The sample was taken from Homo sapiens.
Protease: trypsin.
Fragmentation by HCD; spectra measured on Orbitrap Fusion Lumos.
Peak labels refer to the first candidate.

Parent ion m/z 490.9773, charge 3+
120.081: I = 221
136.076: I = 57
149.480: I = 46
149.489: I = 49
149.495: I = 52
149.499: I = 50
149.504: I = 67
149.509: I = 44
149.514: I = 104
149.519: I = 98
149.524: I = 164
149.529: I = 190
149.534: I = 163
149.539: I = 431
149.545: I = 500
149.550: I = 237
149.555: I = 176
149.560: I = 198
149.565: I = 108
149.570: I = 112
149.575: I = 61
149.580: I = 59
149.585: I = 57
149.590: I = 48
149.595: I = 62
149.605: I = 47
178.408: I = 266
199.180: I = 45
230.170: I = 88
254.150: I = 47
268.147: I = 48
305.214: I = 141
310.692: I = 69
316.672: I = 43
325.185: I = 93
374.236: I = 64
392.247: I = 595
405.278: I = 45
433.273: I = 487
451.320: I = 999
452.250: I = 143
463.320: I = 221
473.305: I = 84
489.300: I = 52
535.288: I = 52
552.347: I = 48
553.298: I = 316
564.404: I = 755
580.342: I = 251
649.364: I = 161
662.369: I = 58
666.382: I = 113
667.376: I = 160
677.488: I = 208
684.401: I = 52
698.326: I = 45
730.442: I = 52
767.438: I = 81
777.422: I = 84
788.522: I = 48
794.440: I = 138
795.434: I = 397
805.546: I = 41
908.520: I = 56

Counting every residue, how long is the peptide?
Residue count: 7.

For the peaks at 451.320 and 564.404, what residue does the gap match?
The spacing comes out at 113.084. That corresponds to leucine or isoleucine (L/I), residue mass 113.084.

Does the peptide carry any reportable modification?
Yes, specifically a TMTpro tag on the N-terminus, oxidation on M1 and a TMTpro tag on K7.

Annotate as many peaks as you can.
y1 451.320, y2 564.404, y3 677.488, y4 805.546, b1 452.250, b2 553.298, b3 666.382, b4 794.440, y4-NH3 788.522, b2-CH4SO 489.300, b2-H2O 535.288, b4-CH4SO 730.442, whole tag 305.214

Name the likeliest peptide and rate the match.
[TMTpro]-M[Oxidation]TLQLIK[TMTpro] (0.99)

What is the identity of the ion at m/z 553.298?
The ion b2 accounts for m/z 553.298: the first 2 residues (MT), charge 1+.